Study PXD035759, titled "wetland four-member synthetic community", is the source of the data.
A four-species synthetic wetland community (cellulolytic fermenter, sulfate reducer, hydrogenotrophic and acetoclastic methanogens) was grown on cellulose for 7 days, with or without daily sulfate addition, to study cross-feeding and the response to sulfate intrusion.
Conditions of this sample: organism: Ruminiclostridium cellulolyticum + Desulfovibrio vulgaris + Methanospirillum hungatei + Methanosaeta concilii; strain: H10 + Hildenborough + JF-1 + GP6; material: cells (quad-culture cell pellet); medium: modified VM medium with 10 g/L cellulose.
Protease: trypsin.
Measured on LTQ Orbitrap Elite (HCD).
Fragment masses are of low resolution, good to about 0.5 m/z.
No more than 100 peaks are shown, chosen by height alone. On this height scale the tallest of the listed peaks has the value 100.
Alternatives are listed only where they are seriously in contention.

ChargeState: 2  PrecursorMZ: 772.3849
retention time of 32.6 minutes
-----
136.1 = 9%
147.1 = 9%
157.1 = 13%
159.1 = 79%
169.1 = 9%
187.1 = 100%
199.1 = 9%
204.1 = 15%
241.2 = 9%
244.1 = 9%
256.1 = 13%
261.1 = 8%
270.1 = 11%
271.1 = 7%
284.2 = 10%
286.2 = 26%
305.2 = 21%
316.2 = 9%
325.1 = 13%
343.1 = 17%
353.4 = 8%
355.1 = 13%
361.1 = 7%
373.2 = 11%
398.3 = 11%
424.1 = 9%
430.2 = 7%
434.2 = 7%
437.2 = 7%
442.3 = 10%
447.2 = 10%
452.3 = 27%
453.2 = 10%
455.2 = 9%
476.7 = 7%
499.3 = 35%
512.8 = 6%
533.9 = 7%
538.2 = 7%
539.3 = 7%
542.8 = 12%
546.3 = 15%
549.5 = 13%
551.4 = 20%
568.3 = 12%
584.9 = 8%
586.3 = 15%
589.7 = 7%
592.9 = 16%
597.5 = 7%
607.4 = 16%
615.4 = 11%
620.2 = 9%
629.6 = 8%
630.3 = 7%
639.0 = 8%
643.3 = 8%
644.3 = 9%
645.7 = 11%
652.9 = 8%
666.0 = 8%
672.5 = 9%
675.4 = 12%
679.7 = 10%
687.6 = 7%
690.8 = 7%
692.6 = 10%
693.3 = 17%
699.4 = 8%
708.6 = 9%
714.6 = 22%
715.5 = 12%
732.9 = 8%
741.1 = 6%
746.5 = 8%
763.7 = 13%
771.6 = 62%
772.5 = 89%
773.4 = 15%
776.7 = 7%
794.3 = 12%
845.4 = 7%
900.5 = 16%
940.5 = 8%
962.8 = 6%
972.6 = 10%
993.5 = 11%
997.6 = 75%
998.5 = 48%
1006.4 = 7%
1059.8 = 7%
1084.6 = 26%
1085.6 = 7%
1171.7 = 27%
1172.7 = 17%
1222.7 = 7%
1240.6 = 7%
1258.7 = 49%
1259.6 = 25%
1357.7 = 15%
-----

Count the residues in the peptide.
Length: 15 residues.

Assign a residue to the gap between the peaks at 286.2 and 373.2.
Observed 87.0, residue mass 87.0, matched to serine (S).

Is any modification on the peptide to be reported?
Negative.

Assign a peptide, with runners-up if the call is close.
SVVSSSPGEYVFTGK
Estimated confidence: 0.99

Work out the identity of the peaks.
- 147.1: y1
- 204.1: y2
- 305.2: y3
- 452.3: y4
- 551.4: y5
- 900.5: y8
- 997.6: y9
- 499.3: y9++
- 1084.6: y10
- 542.8: y10++
- 1171.7: y11
- 1258.7: y12
- 1357.7: y13
- 679.7: y13++
- 187.1: b2
- 286.2: b3
- 373.2: b4
- 644.3: b7
- 993.5: b10
- 434.2: y4-H2O
- 533.9: y10-H2O++
- 1240.6: y12-H2O
- 169.1: b2-H2O
- 442.3: b5-H2O
- 159.1: a2
- 763.7: p-H2O++
- 136.1: imm(Y)
- 453.2: y4 iso1
- 998.5: y9 iso1
- 1085.6: y10 iso1
- 1172.7: y11 iso1
- 1259.6: y12 iso1

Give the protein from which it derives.
SpoIID/LytB domain protein (Ccel_0527, B8I6L7, Ruminiclostridium cellulolyticum), residues 492 to 506.

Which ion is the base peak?
m/z 187.1: b2, the first 2 residues (SV), charge 1+.

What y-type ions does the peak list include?
y1, y2, y3, y4, y5, y8, y9, y10, y11, y12 and y13.